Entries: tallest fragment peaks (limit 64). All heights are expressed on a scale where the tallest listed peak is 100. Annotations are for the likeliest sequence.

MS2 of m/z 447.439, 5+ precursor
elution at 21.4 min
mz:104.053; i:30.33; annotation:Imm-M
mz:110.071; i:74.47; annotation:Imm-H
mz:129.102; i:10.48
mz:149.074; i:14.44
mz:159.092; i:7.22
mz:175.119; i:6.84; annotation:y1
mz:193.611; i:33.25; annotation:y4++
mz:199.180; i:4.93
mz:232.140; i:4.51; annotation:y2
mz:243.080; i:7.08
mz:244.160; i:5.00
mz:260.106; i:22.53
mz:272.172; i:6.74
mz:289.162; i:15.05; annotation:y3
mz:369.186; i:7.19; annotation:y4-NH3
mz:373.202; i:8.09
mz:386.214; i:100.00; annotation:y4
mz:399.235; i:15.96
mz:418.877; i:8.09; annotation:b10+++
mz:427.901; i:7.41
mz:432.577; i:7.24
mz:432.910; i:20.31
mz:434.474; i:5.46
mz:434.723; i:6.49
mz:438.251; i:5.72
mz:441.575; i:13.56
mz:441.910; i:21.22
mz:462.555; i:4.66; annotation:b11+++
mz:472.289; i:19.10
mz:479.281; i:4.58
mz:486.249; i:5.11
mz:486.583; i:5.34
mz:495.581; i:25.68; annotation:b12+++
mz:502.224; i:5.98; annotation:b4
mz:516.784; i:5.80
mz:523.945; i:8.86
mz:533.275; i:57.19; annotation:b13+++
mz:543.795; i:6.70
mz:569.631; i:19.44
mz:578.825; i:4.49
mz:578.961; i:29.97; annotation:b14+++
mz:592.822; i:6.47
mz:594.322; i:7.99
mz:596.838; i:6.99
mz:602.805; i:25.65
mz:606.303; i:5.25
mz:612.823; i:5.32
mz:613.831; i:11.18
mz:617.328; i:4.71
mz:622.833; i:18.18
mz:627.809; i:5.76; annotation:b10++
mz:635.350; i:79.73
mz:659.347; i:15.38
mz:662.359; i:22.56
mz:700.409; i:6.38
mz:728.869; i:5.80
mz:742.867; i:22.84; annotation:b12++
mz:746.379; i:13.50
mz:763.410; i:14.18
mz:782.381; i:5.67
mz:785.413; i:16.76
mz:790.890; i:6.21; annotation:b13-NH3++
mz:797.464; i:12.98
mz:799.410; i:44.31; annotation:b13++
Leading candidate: SREEERVRPDMVIHLPGGR (firm, 99%)
Mods: none; Calculated monoisotopic mass: 2232.1546 Da; Share of listed intensity explained: 47%; Backbone bonds with an ion: 10 of 18; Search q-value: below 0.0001; Protein match: DNA recombination protein RmuC (Amuc_0178, B2ULX8); Position in protein: 198-216; Protein's organism: Akkermansia muciniphila; Observed mass: 2232.159 Da; Order not fixed by the main ion series: S1-E4, E5-D10

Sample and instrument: The origin of the sample is Akkermansia muciniphila ATCC BAA-835. Experimental condition: strain: MucT (ATCC BAA-835); material: cells; medium: basal medium; treatment: vehicle control; time: 21 h. Digestion was done with trypsin. Spectra from Orbitrap Exploris 480, fragmentation method HCD.